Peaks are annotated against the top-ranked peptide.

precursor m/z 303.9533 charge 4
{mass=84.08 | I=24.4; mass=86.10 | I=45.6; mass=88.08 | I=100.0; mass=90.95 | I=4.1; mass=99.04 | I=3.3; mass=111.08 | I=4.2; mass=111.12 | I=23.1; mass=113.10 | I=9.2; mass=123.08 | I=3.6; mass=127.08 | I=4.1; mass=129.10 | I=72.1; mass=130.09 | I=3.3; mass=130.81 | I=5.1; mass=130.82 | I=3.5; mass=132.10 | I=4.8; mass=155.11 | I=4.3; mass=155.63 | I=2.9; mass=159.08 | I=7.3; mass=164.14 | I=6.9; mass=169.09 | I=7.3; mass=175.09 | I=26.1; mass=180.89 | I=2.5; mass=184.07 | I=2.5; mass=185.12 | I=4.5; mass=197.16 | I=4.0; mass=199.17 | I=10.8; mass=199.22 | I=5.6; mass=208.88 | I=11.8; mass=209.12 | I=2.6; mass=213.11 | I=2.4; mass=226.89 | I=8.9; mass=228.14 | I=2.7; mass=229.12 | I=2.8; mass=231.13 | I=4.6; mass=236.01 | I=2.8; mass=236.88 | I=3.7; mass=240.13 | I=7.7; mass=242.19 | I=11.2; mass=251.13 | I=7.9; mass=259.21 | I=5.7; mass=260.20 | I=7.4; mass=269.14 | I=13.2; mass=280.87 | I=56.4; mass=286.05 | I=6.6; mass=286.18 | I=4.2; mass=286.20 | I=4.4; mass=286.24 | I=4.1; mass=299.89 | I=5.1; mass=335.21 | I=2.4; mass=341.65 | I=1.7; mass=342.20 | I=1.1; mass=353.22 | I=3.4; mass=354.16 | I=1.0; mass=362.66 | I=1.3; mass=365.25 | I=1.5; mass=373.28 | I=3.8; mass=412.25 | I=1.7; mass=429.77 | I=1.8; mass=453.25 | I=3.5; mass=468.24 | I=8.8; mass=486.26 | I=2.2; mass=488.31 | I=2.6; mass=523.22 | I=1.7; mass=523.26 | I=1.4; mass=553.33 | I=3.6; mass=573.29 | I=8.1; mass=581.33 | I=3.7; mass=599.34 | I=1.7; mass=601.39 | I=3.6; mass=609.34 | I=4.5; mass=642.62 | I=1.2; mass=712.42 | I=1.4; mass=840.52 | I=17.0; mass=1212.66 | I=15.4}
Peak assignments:
y1 +L	132.10
y2 +K	260.20
y3 +I	373.28
y4 +D	488.31
y5 +L	601.39
y6++ +K	365.25
y7++ +E	429.77
b2 +KL	242.19
b7	840.52
b7-NH3++	412.25
immonium K-NH3	84.08
immonium L/I	86.10
Candidate sequences:
  KLIEKLDIKL	99%
Chemical formula: C57H105N13O15 | Monoisotopic mass: 1211.7853 Da | Precursor mass error: -1.0 ppm | Share of listed intensity explained: 19% | Bond coverage: 8 of 9 | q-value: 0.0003 | From protein: Elongation factor 2 (EEF2, P13639) | Protein positions: 314-323 | Organism: Homo sapiens | Precursor neutral mass: 1211.784 Da

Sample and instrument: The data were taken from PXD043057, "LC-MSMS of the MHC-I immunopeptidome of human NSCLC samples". The sample was taken from Homo sapiens. Experimental condition: material: lung tumor tissue; clinical group: non-small cell lung carcinoma; extract: MHC class I immunoprecipitation (W6/32), eluted peptides. Protease treatment was omitted before the peptides were measured. The mass spectrometer used for acquisition was orbitrap.